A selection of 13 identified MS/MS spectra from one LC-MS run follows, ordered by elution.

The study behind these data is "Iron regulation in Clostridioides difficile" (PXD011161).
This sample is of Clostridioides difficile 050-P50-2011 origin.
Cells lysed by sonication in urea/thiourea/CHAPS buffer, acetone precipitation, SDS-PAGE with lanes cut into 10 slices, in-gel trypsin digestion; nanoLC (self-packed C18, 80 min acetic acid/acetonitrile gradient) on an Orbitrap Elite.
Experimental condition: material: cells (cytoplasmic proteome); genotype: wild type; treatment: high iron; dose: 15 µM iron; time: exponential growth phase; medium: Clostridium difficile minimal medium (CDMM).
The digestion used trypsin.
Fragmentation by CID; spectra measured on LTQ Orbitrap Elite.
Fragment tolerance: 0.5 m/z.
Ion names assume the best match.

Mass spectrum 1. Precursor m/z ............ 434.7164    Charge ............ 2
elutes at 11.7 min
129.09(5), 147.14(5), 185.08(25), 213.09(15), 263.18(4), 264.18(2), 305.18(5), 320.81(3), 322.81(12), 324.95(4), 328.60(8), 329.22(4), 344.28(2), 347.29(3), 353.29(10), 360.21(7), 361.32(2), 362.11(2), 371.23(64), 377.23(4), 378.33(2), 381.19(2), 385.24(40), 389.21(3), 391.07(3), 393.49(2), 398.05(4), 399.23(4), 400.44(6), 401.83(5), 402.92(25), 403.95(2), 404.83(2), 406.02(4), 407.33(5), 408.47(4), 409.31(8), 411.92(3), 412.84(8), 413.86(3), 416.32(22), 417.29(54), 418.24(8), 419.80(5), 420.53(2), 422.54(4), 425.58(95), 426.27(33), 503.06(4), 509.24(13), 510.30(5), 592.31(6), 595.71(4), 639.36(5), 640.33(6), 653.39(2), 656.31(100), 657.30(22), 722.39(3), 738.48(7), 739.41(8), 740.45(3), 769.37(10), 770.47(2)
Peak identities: 147.14 -> y1 +K | 509.24 -> y4 +M[Oxidation]NT | 656.31 -> y5 +M[Oxidation] | 769.37 -> y6 +L | 385.24 -> y6(2+) | 213.09 -> b2 +VL | 360.21 -> b3 +M[Oxidation] | 722.39 -> b6 +M[Oxidation]NT | 129.09 -> y1-H2O | 185.08 -> a2 | 425.58 -> parent-H2O(2+) | 361.32 -> b3 iso1 | 510.30 -> y4 iso1 | 657.30 -> y5 iso1 | 770.47 -> y6 iso1
Possible peptides:
  VLM[Oxidation]M[Oxidation]NTK: 0.99
Modified residues: oxidation on M3 and oxidation on M4; Share of listed intensity explained: 47%

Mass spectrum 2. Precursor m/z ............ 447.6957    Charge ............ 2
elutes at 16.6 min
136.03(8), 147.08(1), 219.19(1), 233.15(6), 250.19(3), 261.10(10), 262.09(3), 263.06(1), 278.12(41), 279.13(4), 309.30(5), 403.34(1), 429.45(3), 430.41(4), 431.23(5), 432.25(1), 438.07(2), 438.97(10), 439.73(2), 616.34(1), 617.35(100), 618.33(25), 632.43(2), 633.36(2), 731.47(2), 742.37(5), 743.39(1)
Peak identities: 617.35 -> y5 | 309.30 -> y5(2+) | 278.12 -> b2 +YN | 633.36 -> b5 +PEE | 261.10 -> b2-NH3 | 250.19 -> a2 | 438.97 -> parent-H2O(2+) | 618.33 -> y5 iso1
Possible peptides:
  YNPEEDK: 0.99
Modified residues: none; Share of listed intensity explained: 78%

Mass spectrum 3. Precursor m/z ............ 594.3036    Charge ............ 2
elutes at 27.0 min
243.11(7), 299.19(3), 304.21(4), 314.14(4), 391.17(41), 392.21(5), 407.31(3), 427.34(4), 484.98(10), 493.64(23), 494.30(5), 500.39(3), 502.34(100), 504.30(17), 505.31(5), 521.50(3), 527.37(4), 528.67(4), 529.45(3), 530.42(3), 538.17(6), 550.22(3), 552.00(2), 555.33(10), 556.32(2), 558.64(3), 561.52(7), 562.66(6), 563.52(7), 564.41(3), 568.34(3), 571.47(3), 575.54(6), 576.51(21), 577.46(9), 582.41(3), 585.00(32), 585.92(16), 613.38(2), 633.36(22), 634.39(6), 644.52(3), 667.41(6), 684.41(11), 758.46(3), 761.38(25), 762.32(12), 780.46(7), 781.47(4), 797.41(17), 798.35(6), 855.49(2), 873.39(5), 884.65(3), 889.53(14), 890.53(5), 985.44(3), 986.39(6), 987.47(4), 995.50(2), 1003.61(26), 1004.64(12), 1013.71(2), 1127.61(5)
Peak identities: 304.21 -> y2 +ER | 391.17 -> y3 +S | 504.30 -> y4 +I | 633.36 -> y5 +E | 761.38 -> y6 +Q | 889.53 -> y7 +Q | 1003.61 -> y8 +N | 502.34 -> y8(2+) | 299.19 -> b3 +AIN | 427.34 -> b4 +Q | 555.33 -> b5 +Q | 684.41 -> b6 +E | 797.41 -> b7 +I | 986.39 -> y8-NH3 | 667.41 -> b6-NH3 | 780.46 -> b7-NH3 | 995.50 -> b9-H2O | 527.37 -> a5 | 585.00 -> parent-H2O(2+) | 392.21 -> y3 iso1 | 505.31 -> y4 iso1 | 556.32 -> b5 iso1 | 634.39 -> y5 iso1 | 762.32 -> y6 iso1 | 781.47 -> b7-NH3 iso1 | 798.35 -> b7 iso1 | 890.53 -> y7 iso1 | 987.47 -> y8-NH3 iso1 | 1004.64 -> y8 iso1
Possible peptides:
  AINQQEISER: 0.99
Modified residues: none; Share of listed intensity explained: 68%

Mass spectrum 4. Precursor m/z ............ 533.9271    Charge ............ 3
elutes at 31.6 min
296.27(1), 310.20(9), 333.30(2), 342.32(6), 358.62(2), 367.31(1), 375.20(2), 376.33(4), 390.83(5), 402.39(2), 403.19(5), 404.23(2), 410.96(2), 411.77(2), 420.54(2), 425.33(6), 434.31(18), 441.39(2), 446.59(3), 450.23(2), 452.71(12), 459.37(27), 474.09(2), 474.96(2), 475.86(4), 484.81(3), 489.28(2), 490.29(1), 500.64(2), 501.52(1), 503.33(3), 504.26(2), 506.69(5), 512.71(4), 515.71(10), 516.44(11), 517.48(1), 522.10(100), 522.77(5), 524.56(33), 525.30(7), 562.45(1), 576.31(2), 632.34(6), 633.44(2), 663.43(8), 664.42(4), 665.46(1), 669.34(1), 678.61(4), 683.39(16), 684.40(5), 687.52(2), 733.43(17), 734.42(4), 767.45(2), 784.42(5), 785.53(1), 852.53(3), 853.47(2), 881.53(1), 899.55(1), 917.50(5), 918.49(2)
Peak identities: 503.33 -> y4 | 632.34 -> y5 +E | 733.43 -> y6 +T | 917.50 -> y8 +PS | 459.37 -> y8(2+) | 683.39 -> b6 | 342.32 -> b6(2+) | 390.83 -> b7(2+) +P | 434.31 -> b8(2+) +S | 484.81 -> b9(2+) +T | 452.71 -> y12-H2O(3+) | 633.44 -> y5 iso1 | 684.40 -> b6 iso1 | 734.42 -> y6 iso1 | 918.49 -> y8 iso1
Possible peptides:
  LLHDGM[Oxidation]PSTEENLK: 0.90
Modified residues: oxidation on M6; Share of listed intensity explained: 32%; From protein: NADH peroxidase (rbr1_1, A0A9X8RHB1)

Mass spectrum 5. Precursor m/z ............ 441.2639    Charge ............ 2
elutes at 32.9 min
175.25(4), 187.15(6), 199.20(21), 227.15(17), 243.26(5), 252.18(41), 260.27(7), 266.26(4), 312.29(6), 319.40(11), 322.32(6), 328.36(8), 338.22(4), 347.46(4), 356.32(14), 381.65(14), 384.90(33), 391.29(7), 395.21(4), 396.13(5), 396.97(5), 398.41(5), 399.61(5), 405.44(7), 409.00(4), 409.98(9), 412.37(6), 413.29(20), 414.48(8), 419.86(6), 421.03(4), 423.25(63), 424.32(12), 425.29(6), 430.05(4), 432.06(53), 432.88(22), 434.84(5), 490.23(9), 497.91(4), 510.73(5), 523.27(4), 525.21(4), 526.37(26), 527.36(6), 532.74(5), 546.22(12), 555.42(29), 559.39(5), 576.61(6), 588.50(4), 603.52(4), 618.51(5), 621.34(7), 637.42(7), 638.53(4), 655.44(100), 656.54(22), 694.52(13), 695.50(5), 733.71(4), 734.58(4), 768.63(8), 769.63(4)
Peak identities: 175.25 -> y1 +R | 312.29 -> y2 +H | 413.29 -> y3 +T | 526.37 -> y4 +L | 655.44 -> y5 +E | 768.63 -> y6 +L | 384.90 -> y6(2+) | 227.15 -> b2 +IL | 356.32 -> b3 +E | 637.42 -> y5-H2O | 319.40 -> y5-H2O(2+) | 338.22 -> b3-H2O | 199.20 -> a2 | 328.36 -> a3 or y5(2+) | 432.06 -> parent-H2O(2+) | 527.36 -> y4 iso1 | 656.54 -> y5 iso1 | 769.63 -> y6 iso1
Possible peptides:
  ILELTHR: 0.99
Modified residues: none; Share of listed intensity explained: 47%

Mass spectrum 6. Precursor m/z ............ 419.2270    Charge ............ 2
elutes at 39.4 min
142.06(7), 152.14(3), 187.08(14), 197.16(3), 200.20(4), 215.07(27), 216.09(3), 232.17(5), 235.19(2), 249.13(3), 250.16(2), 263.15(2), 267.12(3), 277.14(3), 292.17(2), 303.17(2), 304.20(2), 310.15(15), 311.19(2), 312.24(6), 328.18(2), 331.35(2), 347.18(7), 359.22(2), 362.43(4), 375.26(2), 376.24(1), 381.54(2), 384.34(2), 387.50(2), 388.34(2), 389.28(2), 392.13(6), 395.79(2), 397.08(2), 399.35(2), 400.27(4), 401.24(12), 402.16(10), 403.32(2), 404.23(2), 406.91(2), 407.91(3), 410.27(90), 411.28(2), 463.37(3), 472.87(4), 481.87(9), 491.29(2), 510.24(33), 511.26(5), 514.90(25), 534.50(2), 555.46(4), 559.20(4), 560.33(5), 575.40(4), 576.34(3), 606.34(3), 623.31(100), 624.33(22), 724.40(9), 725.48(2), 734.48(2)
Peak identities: 232.17 -> y2 +GR | 347.18 -> y3 +D | 510.24 -> y4 +Y | 623.31 -> y5 +L | 724.40 -> y6 +T | 215.07 -> b2 +LT | 491.29 -> b4 +LY | 197.16 -> b2-H2O | 310.15 -> b3-H2O | 187.08 -> a2 | 410.27 -> parent-H2O(2+) | 511.26 -> y4 iso1 | 624.33 -> y5 iso1 | 725.48 -> y6 iso1
Possible peptides:
  LTLYDGR: 0.99
Modified residues: none; Share of listed intensity explained: 65%; From protein: DNA-directed RNA polymerase subunit beta (rpoB, Q18CF1)

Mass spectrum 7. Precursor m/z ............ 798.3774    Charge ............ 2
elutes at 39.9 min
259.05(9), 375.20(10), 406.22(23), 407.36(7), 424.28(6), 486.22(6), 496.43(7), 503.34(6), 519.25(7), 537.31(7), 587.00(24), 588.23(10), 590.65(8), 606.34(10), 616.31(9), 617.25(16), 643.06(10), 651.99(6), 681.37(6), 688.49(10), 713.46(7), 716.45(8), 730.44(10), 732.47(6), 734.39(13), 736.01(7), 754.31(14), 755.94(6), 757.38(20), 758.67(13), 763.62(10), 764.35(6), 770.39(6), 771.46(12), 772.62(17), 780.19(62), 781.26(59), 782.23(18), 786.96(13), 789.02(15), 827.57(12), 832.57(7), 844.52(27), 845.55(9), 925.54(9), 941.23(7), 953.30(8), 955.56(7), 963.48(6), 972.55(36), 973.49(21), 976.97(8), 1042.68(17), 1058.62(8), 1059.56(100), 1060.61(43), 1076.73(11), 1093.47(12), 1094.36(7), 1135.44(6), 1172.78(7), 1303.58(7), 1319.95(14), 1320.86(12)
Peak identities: 375.20 -> y3 +NNK | 503.34 -> y4 +Q | 616.31 -> y5 +L | 730.44 -> y6 +N | 844.52 -> y7 +N | 972.55 -> y9 +GA | 1059.56 -> y10 +S | 1172.78 -> y11 +I | 587.00 -> y11(2+) | 424.28 -> b3 +EM[Oxidation]F | 537.31 -> b4 +I | 681.37 -> b6 +SG | 1093.47 -> b10 | 486.22 -> y4-NH3 | 713.46 -> y6-NH3 | 955.56 -> y9-NH3 | 259.05 -> b2-H2O | 406.22 -> b3-H2O | 519.25 -> b4-H2O | 606.34 -> b5-H2O | 734.39 -> b7-H2O | 963.48 -> b9-NH3 | 407.36 -> b3-H2O iso1 | 845.55 -> y7 iso1 | 973.49 -> y9 iso1 | 1060.61 -> y10 iso1 | 1094.36 -> b10 iso1
Possible peptides:
  EM[Oxidation]FISGANNLQNNK: 0.99
Modified residues: oxidation on M2; Share of listed intensity explained: 48%

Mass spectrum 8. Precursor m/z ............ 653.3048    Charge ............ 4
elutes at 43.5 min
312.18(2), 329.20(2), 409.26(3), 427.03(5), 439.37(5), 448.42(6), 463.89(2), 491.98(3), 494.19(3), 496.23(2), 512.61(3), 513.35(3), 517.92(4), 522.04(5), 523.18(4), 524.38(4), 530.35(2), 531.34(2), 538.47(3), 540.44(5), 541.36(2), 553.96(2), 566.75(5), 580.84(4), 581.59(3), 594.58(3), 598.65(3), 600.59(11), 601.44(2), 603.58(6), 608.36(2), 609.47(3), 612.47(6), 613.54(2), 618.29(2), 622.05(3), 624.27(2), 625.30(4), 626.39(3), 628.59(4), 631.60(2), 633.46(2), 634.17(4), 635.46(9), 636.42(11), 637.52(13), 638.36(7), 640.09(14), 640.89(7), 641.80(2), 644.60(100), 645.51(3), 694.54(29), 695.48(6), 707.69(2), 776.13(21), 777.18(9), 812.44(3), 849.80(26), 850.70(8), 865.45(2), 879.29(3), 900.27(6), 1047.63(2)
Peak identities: 694.54 -> y12(2+) | 776.13 -> y13(2+) +Y | 849.80 -> y14(2+) +M[Oxidation] | 600.59 -> y15(3+) +T | 624.27 -> b7 | 812.44 -> b9 +ST
Possible peptides:
  AGVHSGDSTTM[Oxidation]YPSQNISDEIKEK: 0.90
Modified residues: oxidation on M11; Share of listed intensity explained: 21%

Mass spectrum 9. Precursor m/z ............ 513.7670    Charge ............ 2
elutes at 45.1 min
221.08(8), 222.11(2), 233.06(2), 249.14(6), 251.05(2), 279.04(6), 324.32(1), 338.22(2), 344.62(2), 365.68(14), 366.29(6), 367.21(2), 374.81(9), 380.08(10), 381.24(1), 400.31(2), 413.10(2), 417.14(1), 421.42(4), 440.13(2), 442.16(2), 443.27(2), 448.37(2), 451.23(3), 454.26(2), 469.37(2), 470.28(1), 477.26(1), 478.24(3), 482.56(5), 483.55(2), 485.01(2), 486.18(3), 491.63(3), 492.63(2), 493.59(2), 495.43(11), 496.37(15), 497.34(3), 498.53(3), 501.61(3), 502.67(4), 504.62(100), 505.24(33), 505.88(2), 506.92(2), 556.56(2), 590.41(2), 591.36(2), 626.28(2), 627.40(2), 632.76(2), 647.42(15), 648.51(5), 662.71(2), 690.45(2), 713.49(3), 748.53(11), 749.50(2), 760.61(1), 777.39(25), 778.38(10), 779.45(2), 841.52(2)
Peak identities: 451.23 -> y3 +LYR | 647.42 -> y5 +PV | 748.53 -> y6 +T | 374.81 -> y6(2+) | 279.04 -> b2 +YD | 380.08 -> b3 +T | 365.68 -> y6-H2O(2+) | 504.62 -> parent-H2O(2+) | 381.24 -> b3 iso1 | 648.51 -> y5 iso1 | 749.50 -> y6 iso1
Possible peptides:
  YDTPVLYR: 0.95
Modified residues: none; Share of listed intensity explained: 45%; From protein: Indolepyruvate oxidoreductase subunit IorA (iorA, A0AAX3GY19)

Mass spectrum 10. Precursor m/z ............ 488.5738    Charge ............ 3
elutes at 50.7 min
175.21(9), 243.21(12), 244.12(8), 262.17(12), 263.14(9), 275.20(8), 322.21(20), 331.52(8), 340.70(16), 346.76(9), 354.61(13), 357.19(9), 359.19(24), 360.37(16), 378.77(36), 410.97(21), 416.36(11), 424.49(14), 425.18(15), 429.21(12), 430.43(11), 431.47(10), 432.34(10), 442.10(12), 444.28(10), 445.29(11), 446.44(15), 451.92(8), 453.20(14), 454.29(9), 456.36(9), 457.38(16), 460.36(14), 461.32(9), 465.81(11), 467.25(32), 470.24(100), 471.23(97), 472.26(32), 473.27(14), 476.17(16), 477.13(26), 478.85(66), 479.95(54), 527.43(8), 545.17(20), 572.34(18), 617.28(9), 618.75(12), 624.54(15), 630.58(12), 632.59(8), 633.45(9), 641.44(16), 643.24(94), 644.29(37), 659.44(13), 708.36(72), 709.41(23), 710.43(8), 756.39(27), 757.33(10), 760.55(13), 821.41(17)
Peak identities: 262.17 -> y2 +DK | 425.18 -> y3 +Y | 572.34 -> y4 +M[Oxidation] | 643.24 -> y5 +A | 756.39 -> y6 +I | 378.77 -> y6(2+) | 460.36 -> y7(2+) +Y | 444.28 -> b4 | 708.36 -> b6 +TY | 354.61 -> b6(2+) | 821.41 -> b7 +I | 659.44 -> b11(2+) or y11-H2O(2+) | 644.29 -> y5 iso1 | 709.41 -> b6 iso1 | 757.33 -> y6 iso1
Possible peptides:
  KSIDTYIAM[Oxidation]YDK: 0.99
Modified residues: oxidation on M9; Share of listed intensity explained: 31%

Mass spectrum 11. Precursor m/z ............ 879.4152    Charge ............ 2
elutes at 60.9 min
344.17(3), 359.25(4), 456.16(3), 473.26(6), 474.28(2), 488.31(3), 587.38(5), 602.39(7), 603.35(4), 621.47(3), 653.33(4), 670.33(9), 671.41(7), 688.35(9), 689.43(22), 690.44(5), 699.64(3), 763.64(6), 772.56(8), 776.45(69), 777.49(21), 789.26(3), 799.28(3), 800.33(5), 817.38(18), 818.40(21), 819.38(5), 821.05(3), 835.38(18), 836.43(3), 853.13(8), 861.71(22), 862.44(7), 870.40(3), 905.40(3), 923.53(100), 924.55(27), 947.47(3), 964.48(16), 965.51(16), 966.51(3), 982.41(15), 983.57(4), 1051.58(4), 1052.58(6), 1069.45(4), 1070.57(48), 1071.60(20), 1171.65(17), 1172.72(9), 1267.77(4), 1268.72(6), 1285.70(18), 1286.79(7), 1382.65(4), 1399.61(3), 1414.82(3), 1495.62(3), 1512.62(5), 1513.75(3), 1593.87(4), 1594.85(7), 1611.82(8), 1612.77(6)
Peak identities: 359.25 -> y3 +IVK | 488.31 -> y4 +E | 602.39 -> y5 +N | 689.43 -> y6 +S | 776.45 -> y7 +S | 923.53 -> y8 +F | 1070.57 -> y9 +F | 1171.65 -> y10 +T | 1285.70 -> y11 +N | 1414.82 -> y12 +E | 772.56 -> y13(2+) +E | 344.17 -> b3 +VDE | 473.26 -> b4 +E | 587.38 -> b5 +N | 688.35 -> b6 +T | 835.38 -> b7 +F | 982.41 -> b8 +F | 1069.45 -> b9 +S | 1399.61 -> b12 +SNE | 1512.62 -> b13 +I | 1611.82 -> b14 +V | 1267.77 -> y11-H2O | 1268.72 -> y11-NH3 | 456.16 -> b4-NH3 | 670.33 -> b6-H2O | 817.38 -> b7-H2O | 818.40 -> b7-NH3 | 964.48 -> b8-H2O | 965.51 -> b8-NH3 | 1051.58 -> b9-H2O | 1382.65 -> b12-NH3 | 1495.62 -> b13-NH3 | 1593.87 -> b14-H2O | 1594.85 -> b14-NH3 | 690.44 -> y6 iso1 | 777.49 -> y7 iso1 | 819.38 -> b7-NH3 iso1 | 836.43 -> b7 iso1 | 924.55 -> y8 iso1 | 966.51 -> b8-NH3 iso1 | 983.57 -> b8 iso1 | 1071.60 -> y9 iso1 | 1172.72 -> y10 iso1 | 1286.79 -> y11 iso1 | 1513.75 -> b13 iso1 | 1612.77 -> b14 iso1
Possible peptides:
  VDEENTFFSSNEIVK: 0.99
Modified residues: none; Share of listed intensity explained: 86%

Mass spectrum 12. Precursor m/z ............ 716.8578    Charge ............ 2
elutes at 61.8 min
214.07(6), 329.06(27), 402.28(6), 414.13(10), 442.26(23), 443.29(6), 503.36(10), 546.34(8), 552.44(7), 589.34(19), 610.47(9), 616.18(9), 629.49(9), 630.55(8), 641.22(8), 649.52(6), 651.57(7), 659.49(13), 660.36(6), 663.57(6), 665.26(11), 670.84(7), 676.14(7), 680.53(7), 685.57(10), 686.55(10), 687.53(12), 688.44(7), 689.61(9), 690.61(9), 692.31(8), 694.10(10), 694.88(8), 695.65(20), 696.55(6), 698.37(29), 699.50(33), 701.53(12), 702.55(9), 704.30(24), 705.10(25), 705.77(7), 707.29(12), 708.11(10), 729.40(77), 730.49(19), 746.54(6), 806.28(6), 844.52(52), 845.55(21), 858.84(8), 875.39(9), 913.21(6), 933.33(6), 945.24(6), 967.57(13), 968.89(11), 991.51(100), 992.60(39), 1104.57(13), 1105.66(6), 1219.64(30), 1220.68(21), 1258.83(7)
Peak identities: 402.28 -> y3 +NIR | 503.36 -> y4 +T | 729.40 -> y6 +PE | 844.52 -> y7 +D | 991.51 -> y8 +F | 1104.57 -> y9 +I | 1219.64 -> y10 +D | 610.47 -> y10(2+) | 214.07 -> b2 +NV | 329.06 -> b3 +D | 442.26 -> b4 +I | 589.34 -> b5 +F | 704.30 -> b6 +D | 443.29 -> b4 iso1 | 730.49 -> y6 iso1 | 845.55 -> y7 iso1 | 992.60 -> y8 iso1 | 1105.66 -> y9 iso1 | 1220.68 -> y10 iso1
Possible peptides:
  NVDIFDPETNIR: 0.99
Modified residues: none; Share of listed intensity explained: 53%; From protein: Lytic transglycosylase-like protein (slt, A0AAX3GWJ8)

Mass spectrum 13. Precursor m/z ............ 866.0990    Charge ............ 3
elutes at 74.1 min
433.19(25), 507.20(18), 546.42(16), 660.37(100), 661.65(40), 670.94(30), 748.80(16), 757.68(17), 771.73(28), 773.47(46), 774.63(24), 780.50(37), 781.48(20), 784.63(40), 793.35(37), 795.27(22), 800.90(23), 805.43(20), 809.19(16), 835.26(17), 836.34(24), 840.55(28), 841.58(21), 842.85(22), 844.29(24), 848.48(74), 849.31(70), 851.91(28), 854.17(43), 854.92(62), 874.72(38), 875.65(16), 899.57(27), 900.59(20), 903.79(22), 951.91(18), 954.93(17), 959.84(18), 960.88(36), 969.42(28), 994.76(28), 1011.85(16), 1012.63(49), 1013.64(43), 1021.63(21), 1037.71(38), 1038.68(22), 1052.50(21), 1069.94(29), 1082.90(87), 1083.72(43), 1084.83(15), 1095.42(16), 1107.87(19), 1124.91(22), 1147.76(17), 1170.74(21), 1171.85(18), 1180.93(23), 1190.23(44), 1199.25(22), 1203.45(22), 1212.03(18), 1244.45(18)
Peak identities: 433.19 -> y3 +EER | 546.42 -> y4 +L | 660.37 -> y5 +N | 773.47 -> y6 +L | 874.72 -> y7 +T | 1037.71 -> y8 +Y | 757.68 -> y13(2+) | 793.35 -> y14(2+) +A | 899.57 -> b8 | 1012.63 -> b9 +L | 1170.74 -> b11 +AS | 780.50 -> b15(2+) | 969.42 -> b18(2+) +YTL | 1082.90 -> b20(2+) +NL | 1212.03 -> b22(2+) +EE | 774.63 -> y6 iso1 | 875.65 -> y7 iso1 | 900.59 -> b8 iso1 | 1038.68 -> y8 iso1 | 1171.85 -> b11 iso1
Possible peptides:
  TVEQVNDLLASSTNSYTLNLEER: 0.99
Modified residues: none; Share of listed intensity explained: 36%